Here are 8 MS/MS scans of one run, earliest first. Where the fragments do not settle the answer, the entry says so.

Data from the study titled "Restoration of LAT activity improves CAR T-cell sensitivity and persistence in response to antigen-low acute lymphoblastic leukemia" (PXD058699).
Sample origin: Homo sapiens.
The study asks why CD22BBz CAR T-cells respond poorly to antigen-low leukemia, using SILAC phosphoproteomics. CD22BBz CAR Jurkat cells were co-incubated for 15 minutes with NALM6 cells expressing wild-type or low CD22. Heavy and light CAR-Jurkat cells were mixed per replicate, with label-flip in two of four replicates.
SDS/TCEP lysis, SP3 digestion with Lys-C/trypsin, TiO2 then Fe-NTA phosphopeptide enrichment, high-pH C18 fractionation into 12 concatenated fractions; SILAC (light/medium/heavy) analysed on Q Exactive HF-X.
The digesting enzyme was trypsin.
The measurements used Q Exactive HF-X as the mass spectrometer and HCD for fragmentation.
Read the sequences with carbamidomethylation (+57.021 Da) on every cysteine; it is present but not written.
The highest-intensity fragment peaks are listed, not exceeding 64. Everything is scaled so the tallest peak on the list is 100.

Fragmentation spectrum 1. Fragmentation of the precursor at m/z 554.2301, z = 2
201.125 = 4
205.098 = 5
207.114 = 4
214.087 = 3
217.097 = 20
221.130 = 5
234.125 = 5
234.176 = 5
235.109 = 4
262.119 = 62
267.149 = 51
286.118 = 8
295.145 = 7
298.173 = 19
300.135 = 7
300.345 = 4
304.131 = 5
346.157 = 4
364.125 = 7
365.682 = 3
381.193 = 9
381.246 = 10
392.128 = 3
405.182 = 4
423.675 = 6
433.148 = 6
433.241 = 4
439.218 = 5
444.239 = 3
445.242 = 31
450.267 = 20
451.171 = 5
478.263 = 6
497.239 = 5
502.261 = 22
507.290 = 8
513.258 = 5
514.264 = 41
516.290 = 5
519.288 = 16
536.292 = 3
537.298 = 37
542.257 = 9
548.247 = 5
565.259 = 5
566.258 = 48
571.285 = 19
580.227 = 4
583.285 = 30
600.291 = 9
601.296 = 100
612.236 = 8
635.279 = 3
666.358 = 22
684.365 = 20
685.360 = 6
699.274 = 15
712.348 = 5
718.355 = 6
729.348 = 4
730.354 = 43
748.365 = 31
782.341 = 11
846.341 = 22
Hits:
#1 GGFFSS(+79.97)FM(+15.99)K(+4.03) | high, 98%
Chemical formula: C48H63[2H]4N10O16PS | Observed mass: 1106.446 Da
Annotated peaks: 234.13 (a3), 234.18 (y2-CH4SO), 262.12 (b3), 298.17 (y2), 381.25 (y3-CH4SO), 423.68 (y6++), 445.24 (y3), 514.26 (y4-H3PO4), 601.30 (y5-H3PO4), 612.24 (y4), 635.28 (y5-CH4SO), 699.27 (y5), 748.37 (y6-H3PO4), 782.34 (y6-CH4SO), 846.34 (y6)

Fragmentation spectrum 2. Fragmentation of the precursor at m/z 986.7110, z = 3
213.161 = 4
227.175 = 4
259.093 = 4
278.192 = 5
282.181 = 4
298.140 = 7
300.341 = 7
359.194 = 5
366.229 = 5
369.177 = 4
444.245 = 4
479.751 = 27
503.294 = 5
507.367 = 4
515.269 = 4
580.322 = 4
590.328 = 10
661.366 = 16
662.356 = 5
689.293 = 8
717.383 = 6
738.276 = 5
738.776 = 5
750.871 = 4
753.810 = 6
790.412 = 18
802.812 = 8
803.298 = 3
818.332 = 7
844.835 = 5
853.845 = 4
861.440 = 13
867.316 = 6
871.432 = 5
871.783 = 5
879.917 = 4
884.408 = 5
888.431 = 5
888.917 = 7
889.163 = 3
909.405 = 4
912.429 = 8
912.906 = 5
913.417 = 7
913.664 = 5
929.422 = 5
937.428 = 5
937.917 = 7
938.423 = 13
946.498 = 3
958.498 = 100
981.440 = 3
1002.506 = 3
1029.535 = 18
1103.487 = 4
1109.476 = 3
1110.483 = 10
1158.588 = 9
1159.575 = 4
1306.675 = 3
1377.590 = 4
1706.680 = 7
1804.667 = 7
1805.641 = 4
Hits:
#1 VIGQDHDFS(+79.97)ES(+79.97)S(+79.97)EEEAPAEASSGALR | fairly high, 85%
Chemical formula: C112H175N32O56P3 | Observed mass: 2957.111 Da
Annotated peaks: 213.16 (b2), 259.09 (int. EE), 298.14 (int. EAP), 369.18 (int. EAPA), 479.75 (y10++), 503.29 (y5), 515.27 (y11++), 590.33 (y6), 661.37 (y7), 790.41 (y8), 861.44 (y9), 867.32 (y16-NH3++), 912.43 (b8), 958.50 (y10), 981.44 (b9-H3PO4), 1029.54 (y11), 1110.48 (b10-H3PO4), 1158.59 (y12)

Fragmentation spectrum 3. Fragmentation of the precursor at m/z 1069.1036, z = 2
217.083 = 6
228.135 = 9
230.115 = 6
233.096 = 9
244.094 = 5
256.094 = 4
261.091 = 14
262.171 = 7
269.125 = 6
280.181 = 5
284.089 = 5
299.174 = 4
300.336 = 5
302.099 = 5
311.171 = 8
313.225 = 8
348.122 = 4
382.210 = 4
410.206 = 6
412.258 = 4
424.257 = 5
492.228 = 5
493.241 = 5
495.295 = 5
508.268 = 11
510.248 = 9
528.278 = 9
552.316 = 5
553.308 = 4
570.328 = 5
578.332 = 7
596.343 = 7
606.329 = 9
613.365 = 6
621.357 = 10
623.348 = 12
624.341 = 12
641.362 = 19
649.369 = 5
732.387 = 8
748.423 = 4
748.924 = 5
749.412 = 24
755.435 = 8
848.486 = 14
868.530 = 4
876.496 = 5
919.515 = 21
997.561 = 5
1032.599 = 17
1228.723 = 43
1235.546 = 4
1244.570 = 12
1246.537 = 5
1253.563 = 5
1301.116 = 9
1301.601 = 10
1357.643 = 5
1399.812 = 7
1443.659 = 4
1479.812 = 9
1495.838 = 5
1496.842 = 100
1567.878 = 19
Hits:
#1 LGGLTQAPGNPVLAVQINQDK(+4.03) | high, 99%
Chemical formula: C93H153[2H]4N27O30 | Observed mass: 2136.193 Da
Annotated peaks: 228.14 (b3), 230.12 (int. TQ), 244.09 (int. QD), 269.13 (int. PGN), 299.17 (int. AVQ), 311.17 (int. NPV), 412.26 (int. LAVQ), 424.26 (b5-H2O), 508.27 (y4), 552.32 (b6-H2O), 570.33 (b6), 578.33 (int. PGNPVL), 613.37 (a7), 621.36 (y5), 623.35 (b7-H2O), 624.34 (b7-NH3), 641.36 (b7), 732.39 (y6-NH3), 748.92 (y14++), 749.41 (y6), 848.49 (y7), 919.52 (y8), 1032.60 (y9), 1228.72 (y11), 1479.81 (y14-NH3), 1496.84 (y14), 1567.88 (y15)

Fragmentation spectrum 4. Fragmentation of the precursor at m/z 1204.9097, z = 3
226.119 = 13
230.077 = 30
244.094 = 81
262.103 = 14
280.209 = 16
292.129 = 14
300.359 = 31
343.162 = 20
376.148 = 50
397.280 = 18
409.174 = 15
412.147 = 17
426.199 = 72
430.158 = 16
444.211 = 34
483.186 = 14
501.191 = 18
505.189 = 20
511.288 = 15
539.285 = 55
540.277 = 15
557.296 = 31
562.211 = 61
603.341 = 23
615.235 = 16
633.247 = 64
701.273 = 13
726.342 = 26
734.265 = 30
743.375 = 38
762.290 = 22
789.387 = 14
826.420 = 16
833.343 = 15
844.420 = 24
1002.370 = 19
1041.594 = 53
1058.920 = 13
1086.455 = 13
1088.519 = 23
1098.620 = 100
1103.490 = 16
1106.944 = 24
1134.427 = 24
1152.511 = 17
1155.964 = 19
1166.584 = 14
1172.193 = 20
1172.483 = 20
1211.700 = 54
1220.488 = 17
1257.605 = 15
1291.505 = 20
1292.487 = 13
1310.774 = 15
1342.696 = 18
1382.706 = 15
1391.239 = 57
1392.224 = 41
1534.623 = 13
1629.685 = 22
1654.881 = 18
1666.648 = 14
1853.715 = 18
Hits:
#1 YQDEDT(+79.97)PPQEHISPQITNEVIGPELVHVSEK(+4.03) | medium, 80%
#2 YQDEDTPPQEHIS(+79.97)PQITNEVIGPELVHVSEK(+4.03) | very low, 10%
Positional isomers that this scan does not fully resolve.
Observed mass: 3611.707 Da
Annotated peaks (top candidate): 292.13 (b2), 343.16 (int. NEV), 444.21 (int. TNEV), 603.34 (y5), 734.27 (b6-H3PO4), 1041.59 (y9), 1098.62 (y10), 1152.51 (b20-H3PO4++), 1211.70 (y11), 1310.77 (y12), 1342.70 (y24++), 1382.71 (y25-NH3++), 1391.24 (y25++), 1654.88 (y15)

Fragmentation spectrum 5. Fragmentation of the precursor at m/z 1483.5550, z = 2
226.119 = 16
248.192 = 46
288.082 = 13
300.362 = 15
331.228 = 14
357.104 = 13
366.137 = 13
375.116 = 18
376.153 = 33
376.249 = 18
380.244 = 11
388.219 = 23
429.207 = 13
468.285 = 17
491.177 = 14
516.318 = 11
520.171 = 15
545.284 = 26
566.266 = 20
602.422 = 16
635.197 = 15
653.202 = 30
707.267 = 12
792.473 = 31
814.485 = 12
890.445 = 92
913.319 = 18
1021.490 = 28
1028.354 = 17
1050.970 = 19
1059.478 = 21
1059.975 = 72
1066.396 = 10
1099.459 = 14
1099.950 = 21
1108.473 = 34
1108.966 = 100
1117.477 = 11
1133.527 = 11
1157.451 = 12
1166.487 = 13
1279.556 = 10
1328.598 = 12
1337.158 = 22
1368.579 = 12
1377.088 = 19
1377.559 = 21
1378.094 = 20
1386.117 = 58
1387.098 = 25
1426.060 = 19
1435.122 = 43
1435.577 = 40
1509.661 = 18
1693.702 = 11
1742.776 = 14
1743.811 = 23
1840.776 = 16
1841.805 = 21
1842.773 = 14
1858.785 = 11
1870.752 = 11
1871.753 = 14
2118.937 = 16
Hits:
#1 DGDSYDPYDFS(+79.97)DTEEEMPQVHT(+79.97)PK(+4.03) | fairly high, 95%
Chemical formula: C120H166[2H]4N28O54P2S | Observed mass: 2965.095 Da
Annotated peaks: 248.19 (y2), 288.08 (b3), 331.23 (y3-H3PO4), 357.10 (b4-H2O), 375.12 (b4), 376.15 (int. YDP), 429.21 (y3), 468.29 (y4-H3PO4), 491.18 (int. DPYD), 520.17 (b5-H2O), 566.27 (y4), 635.20 (b6-H2O), 653.20 (b6), 792.47 (y7-H3PO4), 890.45 (y7), 913.32 (b8), 1021.49 (y8), 1028.35 (b9), 1108.47 (y18-H3PO4++), 1157.45 (y18++), 1279.56 (y10), 1426.06 (y23++), 1509.66 (y12), 1693.70 (y14-H3PO4), 1840.78 (y15-H3PO4)

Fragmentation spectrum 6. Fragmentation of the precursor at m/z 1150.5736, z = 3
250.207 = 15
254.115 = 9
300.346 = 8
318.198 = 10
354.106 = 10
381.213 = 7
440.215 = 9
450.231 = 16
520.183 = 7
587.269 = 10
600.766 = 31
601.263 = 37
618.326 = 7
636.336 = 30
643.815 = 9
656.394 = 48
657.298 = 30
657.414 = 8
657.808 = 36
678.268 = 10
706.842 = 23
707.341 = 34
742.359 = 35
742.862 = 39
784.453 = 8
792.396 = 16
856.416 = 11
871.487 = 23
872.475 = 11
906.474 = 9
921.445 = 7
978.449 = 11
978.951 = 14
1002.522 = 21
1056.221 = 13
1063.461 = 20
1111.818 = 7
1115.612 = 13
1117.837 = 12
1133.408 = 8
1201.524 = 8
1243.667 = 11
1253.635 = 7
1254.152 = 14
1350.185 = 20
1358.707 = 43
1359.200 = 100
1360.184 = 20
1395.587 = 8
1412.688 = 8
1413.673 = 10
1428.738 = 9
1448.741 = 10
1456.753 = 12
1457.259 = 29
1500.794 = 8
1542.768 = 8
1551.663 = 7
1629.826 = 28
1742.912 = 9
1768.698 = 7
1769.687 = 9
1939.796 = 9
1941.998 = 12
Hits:
#1 SVS(+79.97)PSPVPLSSNYIAQISNGQQLMSQPQLHR(+6.02) | low, 50%
#2 S(+79.97)VSPSPVPLSSNYIAQISNGQQLMSQPQLHR(+6.02) | low, 40%
#3 SVSPS(+79.97)PVPLSSNYIAQISNGQQLMSQPQLHR(+6.02) | very low, 5%
Positional isomers that this scan does not fully resolve.
Observed mass: 3448.699 Da
Annotated peaks (top candidate): 318.20 (y2), 354.11 (b3), 381.21 (int. PSPV), 440.22 (b5-H3PO4), 520.18 (b5-H2O), 636.34 (b7-H3PO4), 656.39 (y5), 784.45 (y6), 871.49 (y7), 1002.52 (y8), 1115.61 (y9), 1243.67 (y10), 1253.64 (y22++), 1350.19 (y24-NH3++), 1358.71 (y24++), 1359.20 (y24++ iso1), 1428.74 (y12), 1456.75 (y26++), 1457.26 (y26++ iso1), 1542.77 (y13), 1629.83 (y14), 1742.91 (y15), 1942.00 (y17)

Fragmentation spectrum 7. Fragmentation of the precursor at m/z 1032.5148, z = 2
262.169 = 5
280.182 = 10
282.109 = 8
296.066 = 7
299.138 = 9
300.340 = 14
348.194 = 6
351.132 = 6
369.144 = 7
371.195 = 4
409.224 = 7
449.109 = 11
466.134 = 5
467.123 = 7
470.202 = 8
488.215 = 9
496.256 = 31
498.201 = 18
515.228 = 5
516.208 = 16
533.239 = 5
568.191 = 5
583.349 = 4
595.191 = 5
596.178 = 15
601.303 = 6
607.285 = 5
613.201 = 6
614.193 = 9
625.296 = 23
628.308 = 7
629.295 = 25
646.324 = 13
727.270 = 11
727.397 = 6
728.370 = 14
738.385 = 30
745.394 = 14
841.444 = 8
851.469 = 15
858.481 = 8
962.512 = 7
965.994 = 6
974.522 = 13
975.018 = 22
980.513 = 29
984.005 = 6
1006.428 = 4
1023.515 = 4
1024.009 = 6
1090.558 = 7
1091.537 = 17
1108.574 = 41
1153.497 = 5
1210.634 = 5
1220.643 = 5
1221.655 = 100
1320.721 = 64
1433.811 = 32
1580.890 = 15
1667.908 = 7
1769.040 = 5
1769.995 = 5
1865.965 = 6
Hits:
#1 QS(+79.97)TSFLVLQEILESEEK(+4.03) | fairly high, 95%
Chemical formula: C87H139[2H]4N20O35P | Observed mass: 2063.015 Da
Annotated peaks: 262.17 (y2-H2O), 280.18 (y2), 296.07 (b2), 299.14 (b3-H3PO4), 348.19 (int. SFL), 371.20 (int. LQE), 409.22 (y3), 466.13 (b4-H2O), 467.12 (b4-NH3), 496.26 (y4), 533.24 (b5-H3PO4), 607.29 (y5-H2O), 613.20 (b5-H2O), 614.19 (b5-NH3), 625.30 (y5), 646.32 (b6-H3PO4), 727.27 (b6-NH3), 738.39 (y6), 745.39 (b7-H3PO4), 851.47 (y7), 858.48 (b8-H3PO4), 962.51 (y8-H2O), 980.51 (y8), 1023.52 (precursor-H2O++), 1024.01 (precursor-NH3++), 1090.56 (y9-H2O), 1091.54 (y9-NH3), 1108.57 (y9), 1221.66 (y10), 1320.72 (y11), 1433.81 (y12), 1580.89 (y13), 1667.91 (y14)

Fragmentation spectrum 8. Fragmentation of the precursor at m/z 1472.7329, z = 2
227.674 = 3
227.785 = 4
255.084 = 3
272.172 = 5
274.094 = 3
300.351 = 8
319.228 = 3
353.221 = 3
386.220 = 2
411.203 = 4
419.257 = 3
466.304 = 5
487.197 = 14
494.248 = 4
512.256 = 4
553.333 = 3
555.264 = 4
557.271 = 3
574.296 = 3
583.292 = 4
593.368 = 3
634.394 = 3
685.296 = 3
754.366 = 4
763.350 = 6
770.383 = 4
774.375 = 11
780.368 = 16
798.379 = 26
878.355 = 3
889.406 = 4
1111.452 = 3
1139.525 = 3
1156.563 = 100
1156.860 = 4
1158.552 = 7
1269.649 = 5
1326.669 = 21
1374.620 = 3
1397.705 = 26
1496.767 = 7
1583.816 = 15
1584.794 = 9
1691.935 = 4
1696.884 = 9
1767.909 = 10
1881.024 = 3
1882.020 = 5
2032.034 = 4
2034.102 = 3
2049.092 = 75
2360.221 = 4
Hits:
#1 ASQS(+79.97)MPTIPALALSVAGIPGLDEANTSPR | medium, 75%
#2 AS(+79.97)QSMPTIPALALSVAGIPGLDEANTSPR | very low, 15%
#3 ASQSMPT(+79.97)IPALALSVAGIPGLDEANTSPR | very low, 5%
Positional isomers that this scan does not fully resolve.
Observed mass: 2943.451 Da
Annotated peaks (top candidate): 272.17 (y2), 353.22 (int. PALA), 466.30 (int. PALAL), 487.20 (b5-H3PO4), 553.33 (int. PALALS), 557.27 (y5-NH3), 574.30 (y5), 593.37 (int. PTIPAL), 685.30 (b7-H3PO4), 774.38 (y7), 798.38 (b8-H3PO4), 878.36 (b8-H2O), 889.41 (y8), 1139.53 (y11-NH3), 1156.56 (y11), 1269.65 (y12), 1326.67 (y13), 1397.71 (y14), 1496.77 (y15), 1583.82 (y16), 1696.88 (y17), 1767.91 (y18), 1881.02 (y19), 1882.02 (y19 iso1), 2049.09 (y21)